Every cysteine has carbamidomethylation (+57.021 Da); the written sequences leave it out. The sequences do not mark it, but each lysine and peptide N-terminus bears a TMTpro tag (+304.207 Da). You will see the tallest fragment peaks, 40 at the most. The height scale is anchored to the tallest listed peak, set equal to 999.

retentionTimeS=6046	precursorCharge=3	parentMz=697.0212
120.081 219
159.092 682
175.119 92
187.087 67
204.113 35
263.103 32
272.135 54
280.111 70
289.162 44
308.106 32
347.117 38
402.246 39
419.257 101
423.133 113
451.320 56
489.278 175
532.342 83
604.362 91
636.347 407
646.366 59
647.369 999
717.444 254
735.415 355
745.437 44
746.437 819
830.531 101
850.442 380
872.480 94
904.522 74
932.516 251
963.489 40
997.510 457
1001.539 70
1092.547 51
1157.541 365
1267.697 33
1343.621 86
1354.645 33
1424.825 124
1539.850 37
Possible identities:
#1 NLDVWCFDVFSLNR (confidence 99%)
PTMs: only the fixed ones
Monoisotopic mass: 2088.0423 Da
Share of listed intensity explained: 85%
Order not fixed by the main ion series: none
Peaks accounted for:
ion	m/z
b3	647.369
b4	746.437
immonium W	159.092
y8	997.510
y5	636.347
y7	850.442
y9	1157.541
y6	735.415
b5	932.516
immonium F	120.081
y4	489.278
int(CFD)	423.133
b1	419.257
y1	175.119
y10	1343.621
b2	532.342
a5	904.522
int(CF-28)	280.111
y2-17	272.135
b6	1092.547
y2	289.162
y3	402.246
int(WC)	347.117
b8	1354.645
int(CF)	308.106
int(FD)	263.103

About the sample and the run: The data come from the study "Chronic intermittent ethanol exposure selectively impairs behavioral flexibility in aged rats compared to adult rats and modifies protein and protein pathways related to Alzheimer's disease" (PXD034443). The material is from Rattus norvegicus. Sample details: material: hippocampus; time: aged (70 weeks old at start); tmt mix: ethanol gavage and water gavage rats; fraction: 13. Proteins were cut into peptides with trypsin. The measurements were made on Q Exactive HF.